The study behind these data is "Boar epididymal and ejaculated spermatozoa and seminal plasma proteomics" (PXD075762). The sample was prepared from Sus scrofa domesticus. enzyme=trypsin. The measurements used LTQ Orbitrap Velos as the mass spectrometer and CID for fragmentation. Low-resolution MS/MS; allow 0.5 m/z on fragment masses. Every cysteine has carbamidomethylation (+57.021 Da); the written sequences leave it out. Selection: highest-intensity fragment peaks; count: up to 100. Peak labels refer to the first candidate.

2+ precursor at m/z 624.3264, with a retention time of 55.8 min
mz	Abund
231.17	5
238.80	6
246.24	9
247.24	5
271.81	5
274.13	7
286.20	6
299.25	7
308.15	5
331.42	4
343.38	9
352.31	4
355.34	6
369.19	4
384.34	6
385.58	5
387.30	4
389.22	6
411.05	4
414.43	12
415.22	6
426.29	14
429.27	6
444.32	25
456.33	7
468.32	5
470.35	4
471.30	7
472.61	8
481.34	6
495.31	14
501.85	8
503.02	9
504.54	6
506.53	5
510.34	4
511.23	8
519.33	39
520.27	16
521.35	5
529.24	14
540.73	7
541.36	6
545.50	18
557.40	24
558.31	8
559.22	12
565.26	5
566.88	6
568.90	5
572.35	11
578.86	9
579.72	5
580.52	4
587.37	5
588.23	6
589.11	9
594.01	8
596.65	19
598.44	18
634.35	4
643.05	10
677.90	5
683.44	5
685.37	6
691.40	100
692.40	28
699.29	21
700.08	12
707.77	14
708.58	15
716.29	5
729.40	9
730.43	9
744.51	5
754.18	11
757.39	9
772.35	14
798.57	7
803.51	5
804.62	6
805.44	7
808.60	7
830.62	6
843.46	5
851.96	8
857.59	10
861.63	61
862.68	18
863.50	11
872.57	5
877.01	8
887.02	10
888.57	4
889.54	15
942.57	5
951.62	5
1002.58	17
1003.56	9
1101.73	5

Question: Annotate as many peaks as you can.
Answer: 231.17 (a_2), 246.24 (y_2), 369.19 (b_3-H2O), 387.30 (b_3), 426.29 (b_4-H2O), 444.32 (b_4), 495.31 (y_9++), 501.85 (b_9++), 519.33 (y_4), 520.27 (y_4 iso1), 557.40 (b_5), 558.31 (b_5 iso1), 634.35 (y_5), 691.40 (y_6), 692.40 (y_6 iso1), 729.40 (b_7), 843.46 (y_8-H2O), 861.63 (y_8), 862.68 (y_8 iso1), 889.54 (b_8), 1002.58 (b_9), 1003.56 (b_9 iso1), 1101.73 (b_10)

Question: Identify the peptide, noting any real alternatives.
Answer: [-17.0265]-QFKGLGDCIVK
Estimated probability: 99%

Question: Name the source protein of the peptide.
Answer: ADP/ATP translocase (SLC25A31, F1RRA6), residues 169 to 179 (not unique: other genes encoding it, 1).